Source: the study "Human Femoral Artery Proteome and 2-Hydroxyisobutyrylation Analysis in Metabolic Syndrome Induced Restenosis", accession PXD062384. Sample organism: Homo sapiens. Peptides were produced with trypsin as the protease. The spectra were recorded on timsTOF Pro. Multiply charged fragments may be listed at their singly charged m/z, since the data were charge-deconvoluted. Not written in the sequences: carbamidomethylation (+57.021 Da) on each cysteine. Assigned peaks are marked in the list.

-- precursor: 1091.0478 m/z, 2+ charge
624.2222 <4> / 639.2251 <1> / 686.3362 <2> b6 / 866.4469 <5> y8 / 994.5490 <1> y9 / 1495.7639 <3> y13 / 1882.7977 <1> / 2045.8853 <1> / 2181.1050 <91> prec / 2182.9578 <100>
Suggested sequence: INLESEPQEFKPIGTAHN[Deamidated]R
Estimated probability: 50%